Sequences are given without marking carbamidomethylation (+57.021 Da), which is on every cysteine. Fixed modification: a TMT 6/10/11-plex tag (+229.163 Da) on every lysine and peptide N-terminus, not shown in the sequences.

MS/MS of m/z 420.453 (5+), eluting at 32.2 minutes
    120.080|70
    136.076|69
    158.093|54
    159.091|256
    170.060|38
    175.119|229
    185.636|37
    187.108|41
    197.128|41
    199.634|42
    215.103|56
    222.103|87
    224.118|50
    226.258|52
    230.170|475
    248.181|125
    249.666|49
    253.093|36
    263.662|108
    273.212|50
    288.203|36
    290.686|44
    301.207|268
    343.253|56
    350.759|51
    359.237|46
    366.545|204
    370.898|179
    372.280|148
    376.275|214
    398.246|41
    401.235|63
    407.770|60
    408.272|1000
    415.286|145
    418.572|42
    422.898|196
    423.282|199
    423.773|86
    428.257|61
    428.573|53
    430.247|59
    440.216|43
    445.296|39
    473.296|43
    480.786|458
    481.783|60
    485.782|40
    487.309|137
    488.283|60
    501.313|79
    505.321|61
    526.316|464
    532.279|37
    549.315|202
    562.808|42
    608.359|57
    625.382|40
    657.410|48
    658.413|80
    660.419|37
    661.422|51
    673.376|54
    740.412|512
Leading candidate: LKDWHDKEAIR
Certainty: high, 99%
Chemical formula: C87[13C]12H159N22[15N]3O24 | Cleavages seen: 10 of 10 | From protein: Polypeptide N-acetylgalactosaminyltransferase 10 (GALNT10, Q86SR1) | Residues: 71-81 | Organism: Homo sapiens | Observed mass: 2097.229 Da | Order taken from the database: none
Peaks accounted for:
    120.080|70 (unknown)
    136.076|69 (unknown)
    158.093|54 (y1-NH3)
    159.091|256 (imm(W))
    170.060|38 (unknown)
    175.119|229 (y1)
    185.636|37 (unknown)
    187.108|41 (unknown)
    197.128|41 (unknown)
    199.634|42 (unknown)
    215.103|56 (unknown)
    222.103|87 (unknown)
    224.118|50 (unknown)
    226.258|52 (unknown)
    230.170|475 (intact tag)
    248.181|125 (unknown)
    249.666|49 (unknown)
    253.093|36 (unknown)
    263.662|108 (unknown)
    273.212|50 (unknown)
    288.203|36 (y2)
    290.686|44 (unknown)
    301.207|268 (unknown)
    343.253|56 (b1)
    350.759|51 (b2++)
    359.237|46 (y3)
    366.545|204 (y7+++)
    370.898|179 (unknown)
    372.280|148 (unknown)
    376.275|214 (unknown)
    398.246|41 (unknown)
    401.235|63 (unknown)
    407.770|60 (unknown)
    408.272|1000 (b3++)
    415.286|145 (unknown)
    418.572|42 (b6+++)
    422.898|196 (unknown)
    423.282|199 (unknown)
    423.773|86 (unknown)
    428.257|61 (unknown)
    428.573|53 (y8+++)
    430.247|59 (unknown)
    440.216|43 (unknown)
    445.296|39 (unknown)
    473.296|43 (unknown)
    480.786|458 (y6++)
    481.783|60 (unknown)
    485.782|40 (unknown)
    487.309|137 (unknown)
    488.283|60 (y4)
    501.313|79 (b4++)
    505.321|61 (unknown)
    526.316|464 (unknown)
    532.279|37 (unknown)
    549.315|202 (y7++)
    562.808|42 (unknown)
    608.359|57 (unknown)
    625.382|40 (unknown)
    657.410|48 (unknown)
    658.413|80 (unknown)
    660.419|37 (unknown)
    661.422|51 (unknown)
    673.376|54 (unknown)
    740.412|512 (unknown)

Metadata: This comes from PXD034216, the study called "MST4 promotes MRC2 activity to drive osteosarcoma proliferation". Sample organism: Homo sapiens. Cell pellets lysed in SDT buffer, FASP trypsin digestion, TMT 6-plex labelling, high-pH reverse-phase fractionation, nanoLC C18 separation, Orbitrap data-dependent top10 HCD acquisition in positive mode. Conditions of this sample: strain: SaOS-2; material: osteosarcoma cells; tmt mix: MST4 overexpression and empty vector control, three replicates each. The proteins underwent trypsin digestion. Peptides were fragmented with HCD and the spectra were recorded on Orbitrap Fusion.